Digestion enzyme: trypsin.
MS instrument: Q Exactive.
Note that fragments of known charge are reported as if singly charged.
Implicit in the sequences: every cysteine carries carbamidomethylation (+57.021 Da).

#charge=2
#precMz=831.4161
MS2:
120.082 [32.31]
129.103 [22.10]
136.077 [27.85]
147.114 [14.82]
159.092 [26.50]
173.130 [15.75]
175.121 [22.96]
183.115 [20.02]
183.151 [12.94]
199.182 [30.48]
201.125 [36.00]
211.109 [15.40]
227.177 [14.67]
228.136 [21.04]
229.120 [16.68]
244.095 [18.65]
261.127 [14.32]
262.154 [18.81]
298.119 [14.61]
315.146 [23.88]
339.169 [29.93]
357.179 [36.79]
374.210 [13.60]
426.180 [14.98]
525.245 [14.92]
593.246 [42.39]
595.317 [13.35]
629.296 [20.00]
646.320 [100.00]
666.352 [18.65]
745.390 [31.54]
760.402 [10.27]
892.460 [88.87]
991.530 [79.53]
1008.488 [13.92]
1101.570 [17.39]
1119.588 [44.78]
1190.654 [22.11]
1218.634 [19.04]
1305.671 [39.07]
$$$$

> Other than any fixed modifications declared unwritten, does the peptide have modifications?
No modifications to list.

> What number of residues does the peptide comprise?
Length: 14 residues.

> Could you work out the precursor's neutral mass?
M = (m/z − 1.00728) × 2 = 1660.818 Da.

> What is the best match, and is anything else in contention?
EVQWQVFVPSAESR
Posterior probability: 99%

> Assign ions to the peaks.
immonium F (120.082), immonium W (159.092), y1 (175.121), a2 (201.125), b2-H2O (211.109), int(VQ) (228.136), b2 (229.120), y2 (262.154), int(QW) (315.146), b3-H2O (339.169), b3 (357.179), b4-H2O (525.245), y6-NH3 (629.296), y6 (646.320), y7 (745.390), y8 (892.460), y9 (991.530), y10-H2O (1101.570), y10 (1119.588), y11 (1305.671)

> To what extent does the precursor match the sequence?
theoretical_mz=831.4177; error=-2.0 ppm.

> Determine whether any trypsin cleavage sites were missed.
No missed cleavages.

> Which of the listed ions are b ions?
b2 and b3.

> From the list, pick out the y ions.
y1, y2, y6, y7, y8, y9, y10 and y11.